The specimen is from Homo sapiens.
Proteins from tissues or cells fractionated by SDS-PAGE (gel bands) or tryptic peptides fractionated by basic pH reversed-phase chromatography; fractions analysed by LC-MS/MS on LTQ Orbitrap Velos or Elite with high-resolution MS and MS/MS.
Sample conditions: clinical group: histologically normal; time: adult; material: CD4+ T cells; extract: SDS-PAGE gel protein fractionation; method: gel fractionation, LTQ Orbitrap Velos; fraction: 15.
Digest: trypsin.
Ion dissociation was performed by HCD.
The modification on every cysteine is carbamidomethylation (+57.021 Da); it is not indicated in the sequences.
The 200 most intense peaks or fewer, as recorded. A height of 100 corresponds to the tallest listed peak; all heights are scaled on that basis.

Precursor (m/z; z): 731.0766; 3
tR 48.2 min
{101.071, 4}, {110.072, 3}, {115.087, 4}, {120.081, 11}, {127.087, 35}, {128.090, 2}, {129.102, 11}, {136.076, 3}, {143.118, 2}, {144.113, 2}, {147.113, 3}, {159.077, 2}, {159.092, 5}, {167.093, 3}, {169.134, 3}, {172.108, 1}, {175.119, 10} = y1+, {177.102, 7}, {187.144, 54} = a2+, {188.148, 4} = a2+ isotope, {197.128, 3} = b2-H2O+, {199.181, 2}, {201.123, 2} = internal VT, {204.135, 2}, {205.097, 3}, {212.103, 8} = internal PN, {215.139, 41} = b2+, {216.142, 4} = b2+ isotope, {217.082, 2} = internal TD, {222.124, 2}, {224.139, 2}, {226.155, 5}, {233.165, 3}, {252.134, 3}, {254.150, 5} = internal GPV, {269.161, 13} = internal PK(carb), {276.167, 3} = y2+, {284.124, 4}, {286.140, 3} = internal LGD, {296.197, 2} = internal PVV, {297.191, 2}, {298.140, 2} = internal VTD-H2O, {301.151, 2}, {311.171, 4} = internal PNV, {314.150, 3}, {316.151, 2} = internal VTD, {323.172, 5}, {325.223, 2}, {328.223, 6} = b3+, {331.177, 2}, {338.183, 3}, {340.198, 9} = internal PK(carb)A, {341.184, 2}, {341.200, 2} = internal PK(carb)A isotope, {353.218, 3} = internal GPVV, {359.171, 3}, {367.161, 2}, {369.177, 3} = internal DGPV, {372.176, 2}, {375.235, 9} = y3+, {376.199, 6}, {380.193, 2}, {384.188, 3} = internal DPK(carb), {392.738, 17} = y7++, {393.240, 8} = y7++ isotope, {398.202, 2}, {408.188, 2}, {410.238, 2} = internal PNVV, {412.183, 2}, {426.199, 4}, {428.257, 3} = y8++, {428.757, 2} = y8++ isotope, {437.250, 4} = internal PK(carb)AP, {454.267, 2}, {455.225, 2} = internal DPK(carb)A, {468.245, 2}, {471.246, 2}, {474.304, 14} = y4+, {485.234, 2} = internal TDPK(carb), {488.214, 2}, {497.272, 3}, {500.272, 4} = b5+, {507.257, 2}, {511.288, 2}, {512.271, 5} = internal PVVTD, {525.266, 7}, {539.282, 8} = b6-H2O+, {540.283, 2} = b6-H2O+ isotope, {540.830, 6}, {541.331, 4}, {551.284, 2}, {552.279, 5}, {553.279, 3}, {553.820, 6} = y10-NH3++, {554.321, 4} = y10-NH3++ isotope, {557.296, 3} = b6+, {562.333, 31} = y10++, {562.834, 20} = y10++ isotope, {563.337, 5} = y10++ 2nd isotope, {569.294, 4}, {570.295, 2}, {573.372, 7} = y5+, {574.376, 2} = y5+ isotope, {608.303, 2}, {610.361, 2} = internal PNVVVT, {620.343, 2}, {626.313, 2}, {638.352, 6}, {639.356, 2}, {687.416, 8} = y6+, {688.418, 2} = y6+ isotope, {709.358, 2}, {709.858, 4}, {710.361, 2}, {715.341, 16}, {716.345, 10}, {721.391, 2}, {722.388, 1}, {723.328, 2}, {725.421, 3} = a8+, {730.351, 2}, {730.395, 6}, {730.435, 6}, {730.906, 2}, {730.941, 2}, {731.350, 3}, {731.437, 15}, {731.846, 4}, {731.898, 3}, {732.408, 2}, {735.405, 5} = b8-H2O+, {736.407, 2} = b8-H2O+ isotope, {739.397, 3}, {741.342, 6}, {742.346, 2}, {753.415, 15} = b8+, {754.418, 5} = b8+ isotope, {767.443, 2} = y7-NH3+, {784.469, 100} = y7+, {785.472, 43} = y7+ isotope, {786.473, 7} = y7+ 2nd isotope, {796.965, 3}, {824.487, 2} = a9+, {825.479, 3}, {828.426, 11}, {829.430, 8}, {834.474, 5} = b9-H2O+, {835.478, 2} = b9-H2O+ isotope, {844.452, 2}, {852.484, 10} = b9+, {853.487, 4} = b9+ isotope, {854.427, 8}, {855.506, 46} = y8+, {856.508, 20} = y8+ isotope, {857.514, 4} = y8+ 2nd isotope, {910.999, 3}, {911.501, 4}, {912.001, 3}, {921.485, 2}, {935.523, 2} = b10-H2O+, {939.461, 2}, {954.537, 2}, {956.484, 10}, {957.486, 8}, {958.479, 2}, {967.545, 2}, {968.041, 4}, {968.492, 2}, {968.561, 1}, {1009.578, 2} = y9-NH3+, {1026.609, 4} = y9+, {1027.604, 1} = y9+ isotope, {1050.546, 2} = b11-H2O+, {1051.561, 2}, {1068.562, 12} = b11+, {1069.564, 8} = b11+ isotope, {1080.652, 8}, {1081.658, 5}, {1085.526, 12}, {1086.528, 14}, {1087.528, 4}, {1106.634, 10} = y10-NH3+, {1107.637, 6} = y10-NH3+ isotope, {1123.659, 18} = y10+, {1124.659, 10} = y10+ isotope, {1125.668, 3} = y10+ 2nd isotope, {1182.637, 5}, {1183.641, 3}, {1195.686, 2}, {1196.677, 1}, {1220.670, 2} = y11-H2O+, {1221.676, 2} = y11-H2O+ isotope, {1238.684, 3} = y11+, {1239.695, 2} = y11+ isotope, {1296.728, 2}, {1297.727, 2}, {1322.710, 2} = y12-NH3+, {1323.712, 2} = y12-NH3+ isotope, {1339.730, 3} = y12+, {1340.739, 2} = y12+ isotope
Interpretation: TLLGDGPVVTDPK(carb)APNVVVTR (prob. 99%)
Mods: carbamylation on K13 | Calculated mass: 2190.2008 Da | Protein: Rho GDP-dissociation inhibitor 2 (ARHGDIB, P52566) | Organism: Homo sapiens | Order not shown by the fragments: T1-L2, G4-D5, P7-V8